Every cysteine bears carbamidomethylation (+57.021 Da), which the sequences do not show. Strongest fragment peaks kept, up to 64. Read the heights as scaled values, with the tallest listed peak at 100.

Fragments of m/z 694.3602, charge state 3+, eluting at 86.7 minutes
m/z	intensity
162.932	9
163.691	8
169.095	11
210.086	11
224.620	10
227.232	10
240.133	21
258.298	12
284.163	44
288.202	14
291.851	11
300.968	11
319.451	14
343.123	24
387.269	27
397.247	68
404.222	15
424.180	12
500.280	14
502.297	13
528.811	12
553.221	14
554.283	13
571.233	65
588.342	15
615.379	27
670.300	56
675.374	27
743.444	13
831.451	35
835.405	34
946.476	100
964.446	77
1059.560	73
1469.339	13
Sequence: [Acetyl]-ANDIDVPAALIDSEIDVLR (fairly confident)
PTMs: acetylation on the N-terminus; Molecular formula: C90H149N23O33; Theoretical neutral mass: 2080.0688 Da; Stretches of unproven order: A1-D3, I4-D5, P7-L10, S13-E14, L18-R19
Labelled peaks: 288.202 [y(2) +LR] | 387.269 [y(3) +V] | 502.297 [y(4) +D] | 615.379 [y(5) +I] | 831.451 [y(7) +SE] | 946.476 [y(8) +D] | 1059.560 [y(9) +I] | 343.123 [b(3) +[Acetyl]-AND] | 571.233 [b(5) +ID] | 670.300 [b(6) +V] | 210.086 [b(2)-H2O] | 553.221 [b(5)-H2O] | 169.095 [int. PA] | 240.133 [int. PAA]

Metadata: Protease for the digest: trypsin. For these measurements the instrument was Orbitrap Fusion Lumos and fragmentation was done by HCD.